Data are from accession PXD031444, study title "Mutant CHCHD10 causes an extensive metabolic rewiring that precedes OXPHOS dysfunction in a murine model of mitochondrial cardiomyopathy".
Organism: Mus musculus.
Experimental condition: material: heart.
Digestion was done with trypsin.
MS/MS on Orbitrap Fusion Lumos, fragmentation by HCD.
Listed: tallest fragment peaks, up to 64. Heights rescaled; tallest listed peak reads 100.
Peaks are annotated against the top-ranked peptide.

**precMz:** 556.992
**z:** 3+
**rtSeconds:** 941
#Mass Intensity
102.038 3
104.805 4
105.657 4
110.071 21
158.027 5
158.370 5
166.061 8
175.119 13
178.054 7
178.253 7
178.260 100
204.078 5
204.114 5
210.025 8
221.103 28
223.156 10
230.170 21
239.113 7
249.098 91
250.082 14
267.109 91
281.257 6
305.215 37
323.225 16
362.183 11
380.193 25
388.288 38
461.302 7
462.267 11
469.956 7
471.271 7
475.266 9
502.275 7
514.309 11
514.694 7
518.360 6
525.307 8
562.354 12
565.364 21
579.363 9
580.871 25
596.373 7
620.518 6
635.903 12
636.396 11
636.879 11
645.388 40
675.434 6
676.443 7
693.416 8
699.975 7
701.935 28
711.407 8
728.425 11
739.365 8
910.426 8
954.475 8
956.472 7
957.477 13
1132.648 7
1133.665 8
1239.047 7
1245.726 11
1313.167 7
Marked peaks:
  565.364 y2 +K(tmtpro)N
  728.425 y3 +Y
  580.871 y4(2+) +K(tmtpro)
  645.388 y5(2+) +E
  701.935 y6(2+) +I
  267.109 b2 +EH
  380.193 b3 +I
  471.271 b5(2+) +EK(tmtpro)
  711.407 y3-NH3
  636.879 y5-NH3(2+)
  693.416 y6-NH3(2+)
  249.098 b2-H2O
  362.183 b3-H2O
  462.267 b5-H2O(2+)
  239.113 a2
  562.354 EK(tmtpro) internal
  596.373 K(tmtpro)Y internal
  675.434 IEK(tmtpro) internal
  110.071 immonium H
  305.215 whole tag
First choice: EHIEK(tmtpro)YK(tmtpro)N
Reliability: confident
Other contenders: none found
PTMs: a TMTpro tag on K5 and a TMTpro tag on K7; Molecular formula: C63[13C]14H123N15[15N]4O21; Monoisotopic mass: 1667.9492 Da; Cleavages seen: 5 of 7; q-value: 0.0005; Neutral mass: 1667.954 Da